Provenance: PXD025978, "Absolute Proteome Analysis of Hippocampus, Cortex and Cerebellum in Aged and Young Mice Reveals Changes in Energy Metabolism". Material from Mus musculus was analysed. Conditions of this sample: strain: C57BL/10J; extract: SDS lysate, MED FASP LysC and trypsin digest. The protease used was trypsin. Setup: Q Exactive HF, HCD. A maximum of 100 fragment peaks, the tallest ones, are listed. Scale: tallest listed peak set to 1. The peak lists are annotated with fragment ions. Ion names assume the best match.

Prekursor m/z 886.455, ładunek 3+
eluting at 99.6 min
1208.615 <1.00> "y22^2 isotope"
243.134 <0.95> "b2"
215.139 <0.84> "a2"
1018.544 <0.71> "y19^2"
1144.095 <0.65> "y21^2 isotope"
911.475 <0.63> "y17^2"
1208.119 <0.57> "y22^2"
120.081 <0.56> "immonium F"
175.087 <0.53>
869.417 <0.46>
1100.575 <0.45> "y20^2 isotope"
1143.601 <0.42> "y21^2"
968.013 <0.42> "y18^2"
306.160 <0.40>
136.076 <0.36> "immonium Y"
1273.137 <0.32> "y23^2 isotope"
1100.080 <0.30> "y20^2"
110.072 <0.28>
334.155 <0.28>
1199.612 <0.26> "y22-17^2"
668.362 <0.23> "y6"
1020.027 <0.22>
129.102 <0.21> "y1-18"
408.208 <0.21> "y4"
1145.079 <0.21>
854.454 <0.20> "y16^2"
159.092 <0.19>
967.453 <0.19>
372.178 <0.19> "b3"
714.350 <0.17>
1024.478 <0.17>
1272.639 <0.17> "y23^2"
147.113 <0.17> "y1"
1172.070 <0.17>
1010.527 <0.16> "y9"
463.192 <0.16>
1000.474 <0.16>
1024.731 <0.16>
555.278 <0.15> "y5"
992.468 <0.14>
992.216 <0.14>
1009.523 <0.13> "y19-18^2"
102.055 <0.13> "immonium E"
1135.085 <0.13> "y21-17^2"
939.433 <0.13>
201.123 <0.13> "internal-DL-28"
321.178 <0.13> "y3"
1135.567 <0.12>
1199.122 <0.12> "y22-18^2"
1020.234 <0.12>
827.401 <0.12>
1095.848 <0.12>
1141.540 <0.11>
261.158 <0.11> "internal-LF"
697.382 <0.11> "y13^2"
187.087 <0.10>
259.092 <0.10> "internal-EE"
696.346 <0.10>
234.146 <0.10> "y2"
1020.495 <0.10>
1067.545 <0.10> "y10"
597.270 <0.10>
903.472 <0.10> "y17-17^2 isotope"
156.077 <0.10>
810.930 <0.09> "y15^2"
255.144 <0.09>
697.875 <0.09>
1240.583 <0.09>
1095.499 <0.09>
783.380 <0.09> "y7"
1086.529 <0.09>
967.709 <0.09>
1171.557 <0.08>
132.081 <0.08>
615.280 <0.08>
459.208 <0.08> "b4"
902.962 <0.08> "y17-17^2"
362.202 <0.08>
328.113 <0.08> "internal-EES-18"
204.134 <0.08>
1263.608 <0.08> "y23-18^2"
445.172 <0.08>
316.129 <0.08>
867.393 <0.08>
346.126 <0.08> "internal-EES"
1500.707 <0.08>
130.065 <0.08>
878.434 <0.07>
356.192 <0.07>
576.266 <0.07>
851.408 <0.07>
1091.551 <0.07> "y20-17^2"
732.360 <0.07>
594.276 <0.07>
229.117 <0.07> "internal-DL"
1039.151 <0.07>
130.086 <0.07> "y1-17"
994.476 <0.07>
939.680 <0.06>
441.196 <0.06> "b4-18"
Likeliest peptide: IEESYTLNSNLGRLGVQDLFSSSK (near certain, 99%)
Elemental formula: C115H185N31O41
Explained intensity: 63%
Bonds covered: 19 of 23
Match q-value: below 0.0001
Protein: Leukocyte elastase inhibitor A (Serpinb1a, Q9D154)